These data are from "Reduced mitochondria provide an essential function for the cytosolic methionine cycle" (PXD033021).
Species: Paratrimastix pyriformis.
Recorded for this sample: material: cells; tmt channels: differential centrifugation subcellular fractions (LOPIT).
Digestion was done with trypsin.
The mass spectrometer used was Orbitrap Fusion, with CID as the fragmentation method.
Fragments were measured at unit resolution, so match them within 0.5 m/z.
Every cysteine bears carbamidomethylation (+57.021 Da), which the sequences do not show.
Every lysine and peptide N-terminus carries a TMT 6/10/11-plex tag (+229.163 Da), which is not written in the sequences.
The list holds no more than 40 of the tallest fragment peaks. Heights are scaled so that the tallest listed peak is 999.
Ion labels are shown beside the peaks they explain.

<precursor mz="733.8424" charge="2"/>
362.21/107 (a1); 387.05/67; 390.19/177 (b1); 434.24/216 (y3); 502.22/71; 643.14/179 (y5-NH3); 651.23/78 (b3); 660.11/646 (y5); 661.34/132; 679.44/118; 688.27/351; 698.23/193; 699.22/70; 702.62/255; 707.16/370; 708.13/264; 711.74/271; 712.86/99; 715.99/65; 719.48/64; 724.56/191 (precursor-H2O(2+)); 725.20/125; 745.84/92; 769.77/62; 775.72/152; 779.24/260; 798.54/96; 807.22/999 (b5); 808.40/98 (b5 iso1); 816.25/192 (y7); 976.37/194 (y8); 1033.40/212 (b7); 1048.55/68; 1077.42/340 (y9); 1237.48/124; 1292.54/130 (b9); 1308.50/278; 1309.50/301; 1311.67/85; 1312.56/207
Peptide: CTCGVPECVR
Confidence: 99%
Other possibilities: n/a
PTMs: only the fixed ones
Chemical formula: C55[13C]4H100N17[15N]O19S3
Precursor mass error: +1.6 ppm
Bond coverage: 6 of 9
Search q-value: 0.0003
Organism: Paratrimastix pyriformis
Observed mass: 1465.670 Da